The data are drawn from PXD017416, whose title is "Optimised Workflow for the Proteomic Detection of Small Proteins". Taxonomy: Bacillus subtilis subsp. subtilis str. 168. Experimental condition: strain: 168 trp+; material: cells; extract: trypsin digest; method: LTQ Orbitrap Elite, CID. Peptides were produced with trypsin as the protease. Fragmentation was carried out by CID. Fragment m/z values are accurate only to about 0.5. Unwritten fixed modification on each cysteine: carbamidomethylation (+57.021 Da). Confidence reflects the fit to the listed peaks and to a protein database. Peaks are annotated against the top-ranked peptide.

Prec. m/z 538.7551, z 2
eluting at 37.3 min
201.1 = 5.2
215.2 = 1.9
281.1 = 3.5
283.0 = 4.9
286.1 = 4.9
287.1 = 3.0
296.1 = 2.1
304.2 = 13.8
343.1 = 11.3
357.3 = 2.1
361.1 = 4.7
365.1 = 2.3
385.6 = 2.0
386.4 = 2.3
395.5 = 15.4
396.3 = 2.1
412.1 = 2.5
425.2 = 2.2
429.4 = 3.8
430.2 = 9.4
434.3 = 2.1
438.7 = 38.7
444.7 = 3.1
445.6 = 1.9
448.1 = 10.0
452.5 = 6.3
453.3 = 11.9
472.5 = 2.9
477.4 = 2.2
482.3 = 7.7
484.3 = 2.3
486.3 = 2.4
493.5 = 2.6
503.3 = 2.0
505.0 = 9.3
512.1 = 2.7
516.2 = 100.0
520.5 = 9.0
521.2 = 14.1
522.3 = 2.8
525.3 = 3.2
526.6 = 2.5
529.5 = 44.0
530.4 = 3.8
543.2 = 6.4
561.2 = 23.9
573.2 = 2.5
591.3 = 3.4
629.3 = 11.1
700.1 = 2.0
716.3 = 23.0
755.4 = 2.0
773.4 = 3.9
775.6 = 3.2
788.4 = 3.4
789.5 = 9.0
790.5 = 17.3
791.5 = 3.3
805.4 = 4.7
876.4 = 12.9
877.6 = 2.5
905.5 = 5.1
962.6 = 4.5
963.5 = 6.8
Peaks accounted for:
y2+: 304.2
y4+: 516.2
y5+: 629.3
y6+: 716.3
y7+: 876.4
y7++: 438.7
y8+: 963.5
b2+: 201.1
b3+: 361.1
b4+: 448.1
b5+: 561.2
b7+: 773.4
y2-H2O+: 286.1
b3-H2O+: 343.1
b4-H2O+: 430.2
b5-H2O+: 543.2
b7-H2O+: 755.4
parent-H2O++: 529.5
y7+ iso1: 877.6
Top hit: ISCSIPDER
Match confidence: high
Molecular formula: C43H73N13O17S
Calculated mass: 1075.4968 Da
Error: -1.1 ppm
From protein: Uncharacterized protein YydD (yydD, Q45598)
Location: 473-481
Taxon: Bacillus subtilis
Observed mass: 1075.496 Da
Order not fixed by the main ion series: P6-D7, E8-R9